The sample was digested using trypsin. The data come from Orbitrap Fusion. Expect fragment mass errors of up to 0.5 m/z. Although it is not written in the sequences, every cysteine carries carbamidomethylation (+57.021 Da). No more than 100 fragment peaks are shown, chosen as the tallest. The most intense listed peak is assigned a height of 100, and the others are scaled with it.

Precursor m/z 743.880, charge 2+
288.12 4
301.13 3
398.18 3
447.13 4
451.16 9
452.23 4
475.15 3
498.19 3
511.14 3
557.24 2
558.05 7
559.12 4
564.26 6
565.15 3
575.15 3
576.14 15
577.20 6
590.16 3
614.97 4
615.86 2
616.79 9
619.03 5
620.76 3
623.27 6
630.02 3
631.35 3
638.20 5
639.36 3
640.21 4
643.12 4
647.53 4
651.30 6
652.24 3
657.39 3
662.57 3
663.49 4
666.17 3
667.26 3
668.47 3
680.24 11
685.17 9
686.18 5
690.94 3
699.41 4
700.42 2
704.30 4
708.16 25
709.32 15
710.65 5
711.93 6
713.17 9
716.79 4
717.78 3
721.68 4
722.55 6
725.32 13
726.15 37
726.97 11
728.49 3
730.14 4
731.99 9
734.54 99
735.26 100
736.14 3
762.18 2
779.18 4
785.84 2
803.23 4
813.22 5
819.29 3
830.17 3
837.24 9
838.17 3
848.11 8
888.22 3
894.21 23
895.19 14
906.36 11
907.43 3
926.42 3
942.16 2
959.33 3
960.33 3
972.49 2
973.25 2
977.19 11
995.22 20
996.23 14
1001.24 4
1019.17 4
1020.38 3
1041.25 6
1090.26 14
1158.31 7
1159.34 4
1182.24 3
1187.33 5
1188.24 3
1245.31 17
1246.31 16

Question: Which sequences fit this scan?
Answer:
  QLSYTGEGSLYIR [99%]

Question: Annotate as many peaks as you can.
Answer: {"p-H2O++": 734.54, "y6": 708.16, "y8": 894.21, "y9": 995.22, "y11": 1245.31, "y11 13C": 1246.31, "y6 13C": 709.32, "b5-NH3": 576.14, "y8 13C": 895.19, "y9 13C": 996.23, "y9-H2O": 977.19, "y7": 837.24, "y3": 451.16, "y10": 1158.31, "y5": 651.30, "y4": 564.26, "b5-NH3 13C": 577.20, "y10 13C": 1159.34, "b7": 779.18, "b10-NH3": 1019.17, "y2": 288.12, "b11-NH3": 1182.24, "b4-NH3": 475.15, "y5 13C": 652.24, "y7 13C": 838.17, "b5-H2O": 575.15, "b7-NH3": 762.18}

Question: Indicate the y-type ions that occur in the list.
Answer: y2, y3, y4, y5, y6, y7, y8, y9, y10 and y11.